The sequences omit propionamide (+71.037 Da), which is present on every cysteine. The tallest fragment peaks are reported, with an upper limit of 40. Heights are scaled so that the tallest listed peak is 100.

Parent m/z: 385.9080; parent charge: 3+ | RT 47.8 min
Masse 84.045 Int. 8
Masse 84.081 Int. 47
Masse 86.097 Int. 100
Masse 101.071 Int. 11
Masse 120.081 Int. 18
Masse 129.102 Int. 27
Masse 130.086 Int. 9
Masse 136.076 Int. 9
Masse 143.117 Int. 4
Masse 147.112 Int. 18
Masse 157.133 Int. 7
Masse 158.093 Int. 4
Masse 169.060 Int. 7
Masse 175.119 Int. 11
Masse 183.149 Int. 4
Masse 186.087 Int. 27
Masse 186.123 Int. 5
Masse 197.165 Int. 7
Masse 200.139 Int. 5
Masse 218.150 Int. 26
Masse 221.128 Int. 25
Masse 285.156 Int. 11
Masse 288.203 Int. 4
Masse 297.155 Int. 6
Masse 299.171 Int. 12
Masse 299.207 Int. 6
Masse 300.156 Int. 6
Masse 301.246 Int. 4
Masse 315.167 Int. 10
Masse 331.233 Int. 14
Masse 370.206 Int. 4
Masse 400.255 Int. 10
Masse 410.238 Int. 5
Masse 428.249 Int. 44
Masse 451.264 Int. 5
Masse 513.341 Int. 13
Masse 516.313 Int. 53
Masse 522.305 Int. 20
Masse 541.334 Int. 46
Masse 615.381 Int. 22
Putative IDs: {"KGELLVGQIAK": "99%"}
Modifications: none; Share of listed intensity explained: 81%; Residues the ladder does not order: K1-G2, G7-Q8
Fragment ions:
* 86.097 = imm. L/I
* 516.313 = y5
* 84.081 = imm. K-NH3
* 541.334 = b5
* 428.249 = b4
* 186.087 = internal-GQ
* 129.102 = y1-H2O
* 218.150 = y2
* 615.381 = y6
* 147.112 = y1
* 331.233 = y3
* 513.341 = a5
* 299.171 = internal-GQI
* 285.156 = internal-VGQ
* 101.071 = imm. Q
* 315.167 = b3
* 400.255 = a4
* 130.086 = y1-NH3
* 84.045 = imm. E-H2O
* 297.155 = b3-H2O
* 300.156 = internal-GEL
* 410.238 = b4-H2O
* 200.139 = y2-H2O
* 186.123 = b2
* 370.206 = internal-GQIA
* 158.093 = internal-GQ-CO

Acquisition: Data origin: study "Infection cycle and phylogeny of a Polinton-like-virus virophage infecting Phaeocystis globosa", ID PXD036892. The proteins had been digested by trypsin. Tandem mass spectra were obtained by HCD.